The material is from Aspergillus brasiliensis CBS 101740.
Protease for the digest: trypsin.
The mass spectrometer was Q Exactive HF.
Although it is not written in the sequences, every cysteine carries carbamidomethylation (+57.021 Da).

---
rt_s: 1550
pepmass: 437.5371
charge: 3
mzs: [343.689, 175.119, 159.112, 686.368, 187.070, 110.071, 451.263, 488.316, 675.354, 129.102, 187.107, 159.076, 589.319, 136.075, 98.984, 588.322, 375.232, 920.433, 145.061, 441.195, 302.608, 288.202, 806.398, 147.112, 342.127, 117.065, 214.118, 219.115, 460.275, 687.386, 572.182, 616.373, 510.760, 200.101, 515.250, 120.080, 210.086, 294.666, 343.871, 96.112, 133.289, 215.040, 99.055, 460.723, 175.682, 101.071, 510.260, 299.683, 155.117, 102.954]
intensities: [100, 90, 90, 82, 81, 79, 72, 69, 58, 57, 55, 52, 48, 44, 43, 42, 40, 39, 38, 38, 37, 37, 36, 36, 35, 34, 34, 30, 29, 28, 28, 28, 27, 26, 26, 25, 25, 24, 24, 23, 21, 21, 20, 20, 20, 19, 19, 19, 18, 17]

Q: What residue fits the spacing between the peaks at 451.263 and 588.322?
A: The residue matching the gap of 137.059 is histidine (H), residue mass 137.059.

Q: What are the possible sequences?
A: GSM(ox)VNMSHYLR (very high)

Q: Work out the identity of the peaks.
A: 175.119 y1+ | 288.202 y2+ | 451.263 y3+ | 588.322 y4+ | 294.666 y4++ | 675.354 y5+ | 806.398 y6+ | 920.433 y7+ | 460.723 y7++ | 510.260 y8++ | 145.061 b2+ | 117.065 a2+ | 110.071 imm H | 136.075 imm Y